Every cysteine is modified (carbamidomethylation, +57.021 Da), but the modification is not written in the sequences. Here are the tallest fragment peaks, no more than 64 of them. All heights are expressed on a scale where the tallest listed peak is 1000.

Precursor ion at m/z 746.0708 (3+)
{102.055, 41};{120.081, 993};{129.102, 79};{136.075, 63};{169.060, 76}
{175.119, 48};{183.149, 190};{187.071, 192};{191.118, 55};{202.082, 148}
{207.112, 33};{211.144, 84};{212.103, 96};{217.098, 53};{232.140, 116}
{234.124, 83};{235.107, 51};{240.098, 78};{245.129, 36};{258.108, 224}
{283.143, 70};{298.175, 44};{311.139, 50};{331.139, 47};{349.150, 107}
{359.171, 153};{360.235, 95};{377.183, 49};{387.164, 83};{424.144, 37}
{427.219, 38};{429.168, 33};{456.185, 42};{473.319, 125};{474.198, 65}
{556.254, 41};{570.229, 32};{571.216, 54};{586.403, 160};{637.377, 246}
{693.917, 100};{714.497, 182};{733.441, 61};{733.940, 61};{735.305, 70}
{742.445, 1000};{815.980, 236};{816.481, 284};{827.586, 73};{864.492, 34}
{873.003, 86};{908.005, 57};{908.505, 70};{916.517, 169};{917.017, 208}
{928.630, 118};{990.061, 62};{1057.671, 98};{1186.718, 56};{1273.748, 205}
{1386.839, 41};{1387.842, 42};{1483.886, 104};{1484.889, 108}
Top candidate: EGAFSNFPISEETIKLLKGR
ID confidence: very high, 99%
Also possible: nothing close
Modified residues: none | Calculated monoisotopic mass: 2235.1899 Da | Error: +0.3 ppm | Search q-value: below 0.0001
Interpreted peaks:
{102.055, 41} <a1>;{120.081, 993} <F immonium>;{129.102, 79} <unassigned>;{136.075, 63} <unassigned>;{169.060, 76} <b2-H2O>
{175.119, 48} <y1>;{183.149, 190} <internal PI-CO>;{187.071, 192} <b2>;{191.118, 55} <unassigned>;{202.082, 148} <internal SN>
{207.112, 33} <internal FS-CO>;{211.144, 84} <internal PI>;{212.103, 96} <unassigned>;{217.098, 53} <internal FS-H2O>;{232.140, 116} <y2>
{234.124, 83} <unassigned>;{235.107, 51} <internal FS>;{240.098, 78} <b3-H2O>;{245.129, 36} <internal FP>;{258.108, 224} <b3>
{283.143, 70} <unassigned>;{298.175, 44} <internal PIS>;{311.139, 50} <unassigned>;{331.139, 47} <internal FSN-H2O>;{349.150, 107} <internal FSN>
{359.171, 153} <internal NFP>;{360.235, 95} <y3>;{377.183, 49} <unassigned>;{387.164, 83} <b4-H2O>;{424.144, 37} <unassigned>
{427.219, 38} <internal PISE>;{429.168, 33} <unassigned>;{456.185, 42} <unassigned>;{473.319, 125} <y4>;{474.198, 65} <b5-H2O>
{556.254, 41} <unassigned>;{570.229, 32} <unassigned>;{571.216, 54} <unassigned>;{586.403, 160} <y5>;{637.377, 246} <y11(2+)>
{693.917, 100} <y12(2+)>;{714.497, 182} <y6>;{733.441, 61} <y13-H2O(2+)>;{733.940, 61} <y13-H2O(2+) isotope>;{735.305, 70} <b7-H2O>
{742.445, 1000} <y13(2+)>;{815.980, 236} <y14(2+)>;{816.481, 284} <y14(2+) isotope>;{827.586, 73} <y7>;{864.492, 34} <y15-NH3(2+)>
{873.003, 86} <y15(2+)>;{908.005, 57} <y16-NH3(2+)>;{908.505, 70} <y16-NH3(2+) isotope>;{916.517, 169} <y16(2+)>;{917.017, 208} <y16(2+) isotope>
{928.630, 118} <y8>;{990.061, 62} <unassigned>;{1057.671, 98} <y9>;{1186.718, 56} <y10>;{1273.748, 205} <y11>
{1386.839, 41} <y12>;{1387.842, 42} <y12 isotope>;{1483.886, 104} <y13>;{1484.889, 108} <y13 isotope>

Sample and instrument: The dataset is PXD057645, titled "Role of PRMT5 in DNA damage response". Taxon: Homo sapiens. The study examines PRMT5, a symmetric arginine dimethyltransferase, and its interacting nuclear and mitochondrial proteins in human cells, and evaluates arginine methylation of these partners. Sample details: treatment: untreated. Protein digestion was performed with trypsin. Precursors were fragmented using HCD; instrument: Orbitrap Exploris 240.